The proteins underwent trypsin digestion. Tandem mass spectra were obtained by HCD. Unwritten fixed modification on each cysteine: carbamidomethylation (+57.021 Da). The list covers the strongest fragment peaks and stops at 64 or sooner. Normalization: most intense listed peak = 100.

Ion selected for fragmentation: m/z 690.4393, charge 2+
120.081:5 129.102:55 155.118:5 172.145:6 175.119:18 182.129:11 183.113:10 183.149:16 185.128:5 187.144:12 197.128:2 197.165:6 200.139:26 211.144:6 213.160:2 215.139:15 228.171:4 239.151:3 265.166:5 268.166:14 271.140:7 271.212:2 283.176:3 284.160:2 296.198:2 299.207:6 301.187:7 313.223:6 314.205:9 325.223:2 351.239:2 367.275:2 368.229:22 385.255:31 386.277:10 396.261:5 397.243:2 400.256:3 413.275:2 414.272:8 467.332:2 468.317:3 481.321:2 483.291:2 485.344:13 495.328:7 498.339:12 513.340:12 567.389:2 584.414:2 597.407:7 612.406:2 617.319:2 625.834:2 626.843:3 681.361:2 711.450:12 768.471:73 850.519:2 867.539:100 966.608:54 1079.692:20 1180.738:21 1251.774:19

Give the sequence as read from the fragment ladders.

The precursor ion at m/z 690.4393 carries charge 2+, so its neutral mass is 1378.864 Da.

y ladder (C-terminus first), start = water + proton (19.018):
y1 175.119: +156.101 = R
y3 385.255: +210.136 = a gap that fits L/I + P (order open)
y4 498.339: +113.084 = L/I
y5 597.407: +99.068 = V
y6 711.450: +114.043 = N
y7 768.471: +57.021 = G
y8 867.539: +99.068 = V
y9 966.608: +99.069 = V
y10 1079.692: +113.084 = L/I
y11 1180.738: +101.046 = T
y12 1251.774: +71.036 = A
Step from the final y ion to the whole peptide (MH+): 128.10 = K

b ladder from the N-terminus, baseline proton = 1.007:
b2 200.139: +199.132 = a gap that fits A + K (order open)
b3 301.187: +101.048 = T
b4 414.272: +113.085 = L/I
b5 513.340: +99.068 = V
b6 612.406: +99.066 = V

Together the steps give KATLVVGNVL[gap 210.136]R, with each open stretch written as its mass. L stands for leucine or isoleucine, which have the same mass.

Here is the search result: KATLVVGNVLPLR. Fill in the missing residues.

Gap 210.136 -> PL (210.137)
Its calculated mass is 1378.866 Da, and the precursor gives 1378.864.

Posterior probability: 0.99
Marked peaks: y1 = 175.119, y3 = 385.255, y4 = 498.339, y5 = 597.407, y6 = 711.450, y7 = 768.471, y8 = 867.539, y9 = 966.608, y10 = 1079.692, y11 = 1180.738, y12 = 1251.774, b2 = 200.139, b3 = 301.187, b4 = 414.272, b5 = 513.340, b6 = 612.406, y3-NH3 = 368.229, y8-NH3 = 850.519, b2-H2O = 182.129, b2-NH3 = 183.113, b3-H2O = 283.176, b3-NH3 = 284.160, b4-H2O = 396.261, b4-NH3 = 397.243, b5-H2O = 495.328, a2 = 172.145, a4 = 386.277, a5 = 485.344, a6 = 584.414, internal LP-CO = 183.149, internal TL-CO = 187.144, internal TL-H2O = 197.128, internal LP = 211.144, internal LV = 213.160, internal TL = 215.139, internal VGN = 271.140, internal TLV-H2O = 296.198, internal TLV = 314.205, internal TLVV = 413.275